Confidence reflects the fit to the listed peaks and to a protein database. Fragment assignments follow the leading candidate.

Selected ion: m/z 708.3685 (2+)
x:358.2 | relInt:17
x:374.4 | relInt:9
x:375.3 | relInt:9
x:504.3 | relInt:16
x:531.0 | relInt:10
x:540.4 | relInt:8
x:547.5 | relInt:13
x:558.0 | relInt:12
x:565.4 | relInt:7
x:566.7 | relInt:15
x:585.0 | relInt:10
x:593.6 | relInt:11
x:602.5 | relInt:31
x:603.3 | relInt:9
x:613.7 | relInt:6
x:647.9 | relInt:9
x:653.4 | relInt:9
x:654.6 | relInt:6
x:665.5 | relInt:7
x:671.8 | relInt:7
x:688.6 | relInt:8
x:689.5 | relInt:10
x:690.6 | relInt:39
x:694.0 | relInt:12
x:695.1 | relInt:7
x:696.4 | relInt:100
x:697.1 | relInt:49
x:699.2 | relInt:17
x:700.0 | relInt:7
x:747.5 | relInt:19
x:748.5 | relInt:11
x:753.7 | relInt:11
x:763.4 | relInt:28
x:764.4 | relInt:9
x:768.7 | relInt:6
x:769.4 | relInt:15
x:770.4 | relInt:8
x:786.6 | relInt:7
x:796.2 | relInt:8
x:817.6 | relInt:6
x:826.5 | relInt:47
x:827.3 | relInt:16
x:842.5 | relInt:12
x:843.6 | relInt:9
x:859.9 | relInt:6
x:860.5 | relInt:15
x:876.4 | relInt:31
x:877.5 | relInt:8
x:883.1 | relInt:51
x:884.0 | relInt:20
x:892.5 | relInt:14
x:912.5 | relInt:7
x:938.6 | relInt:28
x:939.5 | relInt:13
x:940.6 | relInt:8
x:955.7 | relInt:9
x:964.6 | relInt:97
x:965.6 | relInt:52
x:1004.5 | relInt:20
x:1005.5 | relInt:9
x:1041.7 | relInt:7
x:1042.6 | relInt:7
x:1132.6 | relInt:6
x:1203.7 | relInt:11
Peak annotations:
504.3 y4
763.4 y6 +C(+57.02)V
876.4 y7 +L
1004.5 y8 +Q
1132.6 y9 +Q
1203.7 y10 +A
602.5 y10^2
540.4 b5
653.4 b6 +L
912.5 b8 +C(+57.02)V
1041.7 b9 +E
358.2 y3-NH3
699.2 precursor-H2O^2
764.4 y6 iso1
877.5 y7 iso1
1005.5 y8 iso1
Hits:
1) VLAQQLC(+57.02)VEEAR 0.99
Mods: carbamidomethylation on C7; Theoretical neutral mass: 1414.7238 Da; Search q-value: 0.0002; Source protein: MHD2 domain-containing protein (CHLRE_11g467500v5, A0A2K3D823); Species: Chlamydomonas reinhardtii; Observed mass: 1414.722 Da; Order taken from the database: V1-L2, C7-V8, E10-R12

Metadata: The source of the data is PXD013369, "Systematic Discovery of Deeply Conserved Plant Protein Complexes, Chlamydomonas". Origin (species): Chlamydomonas reinhardtii. Enzymatic digestion was performed using trypsin. Fragment m/z values are accurate only to about 0.5.